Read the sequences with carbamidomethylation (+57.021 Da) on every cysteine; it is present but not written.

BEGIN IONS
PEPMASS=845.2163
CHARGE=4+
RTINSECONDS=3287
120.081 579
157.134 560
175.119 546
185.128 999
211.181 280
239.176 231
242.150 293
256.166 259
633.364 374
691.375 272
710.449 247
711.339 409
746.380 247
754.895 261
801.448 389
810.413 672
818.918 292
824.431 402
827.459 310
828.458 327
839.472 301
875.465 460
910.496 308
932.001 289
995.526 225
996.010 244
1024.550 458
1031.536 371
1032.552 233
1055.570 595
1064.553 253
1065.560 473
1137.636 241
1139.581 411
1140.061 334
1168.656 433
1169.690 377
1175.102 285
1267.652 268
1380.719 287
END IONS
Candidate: KLELAQSGLDLFTVLLQQNELNAEHTALLR
Posterior probability: 90%
Modifications: none | Precursor mass error: +0.2 ppm | Explained intensity: 57% | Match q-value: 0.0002
Peak annotations: internal-LA 185.128 | y14-NH3^2+ 810.413 | b10 1055.570 | imm F 120.081 | internal-LA-CO 157.134 | y1 175.119 | y15^2+ 875.465 | y9 1024.550 | b11 1168.656 | b8 13C 828.458 | b8 827.459 | y8 910.496 | y7 839.472 | internal-LQ 242.150 | y14^2+ 818.918 | y16^2+ 932.001 | y12 1380.719 | y13^2+ 754.895 | y13-NH3^2+ 746.380 | y10 1137.636

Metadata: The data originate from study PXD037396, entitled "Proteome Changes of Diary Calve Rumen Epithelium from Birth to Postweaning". Taxonomy: Bos taurus. The sample: strain: Holstein; material: rumen epithelium. The peptides result from digestion with trypsin. The measurements used Q Exactive HF as the mass spectrometer and HCD for fragmentation.